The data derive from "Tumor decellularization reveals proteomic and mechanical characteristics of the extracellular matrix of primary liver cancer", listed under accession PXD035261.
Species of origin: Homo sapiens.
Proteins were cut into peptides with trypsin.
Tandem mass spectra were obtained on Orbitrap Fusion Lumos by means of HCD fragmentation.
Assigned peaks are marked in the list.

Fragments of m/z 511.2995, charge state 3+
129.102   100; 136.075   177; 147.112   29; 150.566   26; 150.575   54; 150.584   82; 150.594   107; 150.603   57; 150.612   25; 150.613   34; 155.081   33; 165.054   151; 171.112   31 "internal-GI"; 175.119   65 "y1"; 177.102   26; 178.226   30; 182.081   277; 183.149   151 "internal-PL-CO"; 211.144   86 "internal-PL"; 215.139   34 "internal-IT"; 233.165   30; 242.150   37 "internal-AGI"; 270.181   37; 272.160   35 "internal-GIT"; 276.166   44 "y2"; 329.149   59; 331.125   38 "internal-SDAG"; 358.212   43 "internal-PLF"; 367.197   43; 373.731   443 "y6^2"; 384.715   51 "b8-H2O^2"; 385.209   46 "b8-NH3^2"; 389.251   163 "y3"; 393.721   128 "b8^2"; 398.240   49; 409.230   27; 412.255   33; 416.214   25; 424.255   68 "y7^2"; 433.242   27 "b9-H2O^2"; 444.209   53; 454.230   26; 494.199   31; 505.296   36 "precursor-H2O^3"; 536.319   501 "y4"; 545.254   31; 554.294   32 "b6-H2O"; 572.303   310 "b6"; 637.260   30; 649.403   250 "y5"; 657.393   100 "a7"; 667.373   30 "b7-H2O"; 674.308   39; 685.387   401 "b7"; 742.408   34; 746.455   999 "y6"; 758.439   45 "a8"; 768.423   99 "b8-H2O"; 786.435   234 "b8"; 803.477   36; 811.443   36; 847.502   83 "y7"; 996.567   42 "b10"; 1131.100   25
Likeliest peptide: KLSDAGITPLFLTR (99%)
Mods: none | Mass error: -0.2 ppm | Bond coverage: 8 of 13 | From protein: Collagen alpha-3(VI) chain (COL6A3, P12111) | Protein's organism: Homo sapiens | Order taken from the database: K1-G6